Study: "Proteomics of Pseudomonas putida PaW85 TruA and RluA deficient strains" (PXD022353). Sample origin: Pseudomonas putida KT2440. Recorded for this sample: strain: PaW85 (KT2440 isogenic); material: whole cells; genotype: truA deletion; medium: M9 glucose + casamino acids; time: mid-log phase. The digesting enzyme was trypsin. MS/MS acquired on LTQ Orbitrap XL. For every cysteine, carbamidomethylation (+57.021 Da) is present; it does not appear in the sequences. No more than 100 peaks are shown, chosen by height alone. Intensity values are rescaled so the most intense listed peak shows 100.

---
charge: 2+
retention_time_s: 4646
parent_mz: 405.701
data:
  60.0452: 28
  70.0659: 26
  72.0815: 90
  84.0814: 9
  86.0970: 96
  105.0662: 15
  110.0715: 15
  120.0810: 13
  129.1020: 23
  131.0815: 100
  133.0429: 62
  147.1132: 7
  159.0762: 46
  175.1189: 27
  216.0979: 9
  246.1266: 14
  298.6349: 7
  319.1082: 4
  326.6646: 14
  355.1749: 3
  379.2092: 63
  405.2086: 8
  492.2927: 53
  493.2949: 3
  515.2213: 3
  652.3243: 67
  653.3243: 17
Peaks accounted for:
mz,ion
175.12,y1 +R
379.21,y3 +GF
492.29,y4 +L
652.32,y5 +C
326.66,y5 2+
159.08,b2 +SA
319.11,b3 +C
60.05,a1
131.08,a2
86.10,Imm-L/I
120.08,Imm-F
133.04,Imm-C(cam)
493.29,y4 M+1
653.32,y5 M+1
Possible identities:
* SACLGFR, probability 0.98
PTMs: only the fixed ones
Theoretical neutral mass: 809.3854 Da
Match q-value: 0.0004
Taxon: Pseudomonas putida
Order taken from the database: S1-A2, G5-F6